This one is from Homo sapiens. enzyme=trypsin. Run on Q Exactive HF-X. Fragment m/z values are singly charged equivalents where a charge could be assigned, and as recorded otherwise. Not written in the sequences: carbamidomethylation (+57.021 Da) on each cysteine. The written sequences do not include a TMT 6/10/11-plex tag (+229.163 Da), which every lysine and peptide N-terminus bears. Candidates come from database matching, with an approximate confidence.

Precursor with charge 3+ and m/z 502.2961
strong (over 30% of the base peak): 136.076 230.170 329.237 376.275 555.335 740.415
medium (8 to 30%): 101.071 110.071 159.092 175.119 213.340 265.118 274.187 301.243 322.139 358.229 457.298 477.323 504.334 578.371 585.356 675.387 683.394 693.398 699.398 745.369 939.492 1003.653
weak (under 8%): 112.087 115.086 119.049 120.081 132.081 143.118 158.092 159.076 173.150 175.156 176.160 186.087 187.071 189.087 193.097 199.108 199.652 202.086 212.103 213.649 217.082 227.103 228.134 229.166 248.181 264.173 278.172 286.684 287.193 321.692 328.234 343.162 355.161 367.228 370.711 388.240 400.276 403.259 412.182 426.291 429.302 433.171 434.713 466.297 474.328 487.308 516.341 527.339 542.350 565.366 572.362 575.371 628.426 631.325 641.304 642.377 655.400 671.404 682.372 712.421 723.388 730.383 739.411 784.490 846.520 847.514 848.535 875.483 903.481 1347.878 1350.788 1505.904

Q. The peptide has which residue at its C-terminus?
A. Lysine [K].

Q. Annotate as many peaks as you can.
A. y1+ at 376.275, y2+ at 477.323, y3+ at 578.371, y4+ at 693.398, b1+ at 287.193, b2+ at 358.229, b3+ at 457.298, b4+ at 585.356, b5+ at 642.377, b6+ at 699.398, y4-H2O+ at 675.387, b6-NH3+ at 682.372, a3+ at 429.302, a6+ at 671.404, int(GGL) at 228.134, int(GGLD) at 343.162, immonium Q at 101.071, tag ion at 230.170

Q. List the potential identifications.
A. GAVQGGLDTTK
Conf.: 0.99

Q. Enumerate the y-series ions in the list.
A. y1, y2, y3 and y4.

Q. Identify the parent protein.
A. Perilipin-4 (PLIN4, Q96Q06), residues 482 to 492.

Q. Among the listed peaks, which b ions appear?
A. b1, b2, b3, b4, b5 and b6.

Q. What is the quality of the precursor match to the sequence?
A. From the calculated m/z, 502.2960, an error of +0.1 ppm follows.